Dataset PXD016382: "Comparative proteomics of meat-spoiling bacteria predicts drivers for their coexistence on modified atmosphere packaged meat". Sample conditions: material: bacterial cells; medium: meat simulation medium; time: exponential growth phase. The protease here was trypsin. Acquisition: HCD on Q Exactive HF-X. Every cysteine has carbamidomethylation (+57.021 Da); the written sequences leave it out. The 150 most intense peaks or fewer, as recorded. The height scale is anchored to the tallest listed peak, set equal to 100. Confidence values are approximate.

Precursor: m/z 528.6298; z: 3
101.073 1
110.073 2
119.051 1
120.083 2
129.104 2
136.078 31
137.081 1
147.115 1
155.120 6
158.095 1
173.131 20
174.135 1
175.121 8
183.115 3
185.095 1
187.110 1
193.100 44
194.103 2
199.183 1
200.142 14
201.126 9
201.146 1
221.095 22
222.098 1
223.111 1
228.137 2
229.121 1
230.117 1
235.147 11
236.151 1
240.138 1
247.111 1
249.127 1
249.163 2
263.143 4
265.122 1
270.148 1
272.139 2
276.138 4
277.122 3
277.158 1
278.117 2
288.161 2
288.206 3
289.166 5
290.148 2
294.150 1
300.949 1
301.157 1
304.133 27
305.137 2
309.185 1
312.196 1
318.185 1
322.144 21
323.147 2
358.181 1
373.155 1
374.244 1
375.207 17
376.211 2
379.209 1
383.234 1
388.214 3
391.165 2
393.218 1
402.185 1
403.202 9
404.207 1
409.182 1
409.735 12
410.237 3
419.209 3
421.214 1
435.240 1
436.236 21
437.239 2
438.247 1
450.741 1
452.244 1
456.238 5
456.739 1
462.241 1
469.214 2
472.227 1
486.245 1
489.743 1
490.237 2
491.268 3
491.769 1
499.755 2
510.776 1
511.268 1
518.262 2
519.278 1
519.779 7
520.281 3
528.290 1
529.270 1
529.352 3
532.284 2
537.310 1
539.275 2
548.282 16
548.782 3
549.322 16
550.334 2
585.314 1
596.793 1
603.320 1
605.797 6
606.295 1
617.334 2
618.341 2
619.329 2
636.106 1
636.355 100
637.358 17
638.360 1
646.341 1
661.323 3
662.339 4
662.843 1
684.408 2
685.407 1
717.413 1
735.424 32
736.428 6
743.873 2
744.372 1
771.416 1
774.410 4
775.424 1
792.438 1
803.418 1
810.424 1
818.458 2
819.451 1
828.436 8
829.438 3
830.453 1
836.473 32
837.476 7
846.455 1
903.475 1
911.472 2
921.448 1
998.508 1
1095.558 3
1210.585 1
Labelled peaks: 175.121: y1 +R, 288.206: y2 +L, 518.262: y4 +DD, 617.334: y5 +V, 803.418: y6 +W, 450.741: y7++ +P, 684.408: b7, 158.095: y1-NH3, 792.438: p++, 685.407: b7 M+1
Candidates: {"KIINASGPWVDDLR": 0.90}
Elemental formula: C71H114N20O21 | Precursor error: +13.1 ppm | From protein: Alpha-glycerophosphate oxidase (RAK27_15370, A0AAW9JXK7) | Organism: Carnobacterium maltaromaticum | Precursor neutral mass: 1582.868 Da | Order taken from the database: K1-G7
Likely co-fragmented peptide: GYTVSIFNR, charge 2, m/z 528.78; its peaks: 221.095: b2, 289.166: y2, 322.144: b3, 421.214: b4, 436.236: y3, 549.322: y4, 636.355: y5, 735.424: y6, 836.473: y7